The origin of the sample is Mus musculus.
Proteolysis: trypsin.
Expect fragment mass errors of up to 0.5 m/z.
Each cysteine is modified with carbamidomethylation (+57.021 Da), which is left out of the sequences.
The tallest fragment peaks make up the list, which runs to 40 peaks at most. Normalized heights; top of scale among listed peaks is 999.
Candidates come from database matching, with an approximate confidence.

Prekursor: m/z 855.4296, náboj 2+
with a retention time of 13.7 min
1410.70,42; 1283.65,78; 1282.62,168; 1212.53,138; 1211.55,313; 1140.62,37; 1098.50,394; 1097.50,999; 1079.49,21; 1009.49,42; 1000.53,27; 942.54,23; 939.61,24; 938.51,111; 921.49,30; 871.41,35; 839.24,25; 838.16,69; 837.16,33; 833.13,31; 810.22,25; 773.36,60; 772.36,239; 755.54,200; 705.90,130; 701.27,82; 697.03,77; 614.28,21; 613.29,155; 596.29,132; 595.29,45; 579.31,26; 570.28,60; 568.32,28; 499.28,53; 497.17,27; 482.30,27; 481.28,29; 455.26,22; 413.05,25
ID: SLVQANPEVAMDSIVH - very strong
Mods: none | Calculated mass: 1708.8454 Da | Precursor mass error: -0.5 ppm | Cleavages seen: 11 of 15 | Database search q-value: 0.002 | Measured neutral mass: 1708.845 Da | Cleavage: one end was not made by the enzyme | Order not fixed by the main ion series: S1-L2, S13-H16
Matched peaks: 455.26 y4; 481.28 b5-H2O; 499.28 b5; 570.28 y5; 595.29 b6-H2O; 596.29 b6-NH3; 613.29 b6; 614.28 b6 iso1; 701.27 y6; 705.90 y13++; 755.54 y14++; 772.36 y7; 773.36 y7 iso1; 871.41 y8; 921.49 b9-NH3; 938.51 b9; 939.61 b9 iso1; 1000.53 y9; 1009.49 b10; 1079.49 y10-H2O; 1097.50 y10; 1098.50 y10 iso1; 1140.62 b11; 1211.55 y11; 1212.53 y11 iso1; 1282.62 y12; 1283.65 y12 iso1; 1410.70 y13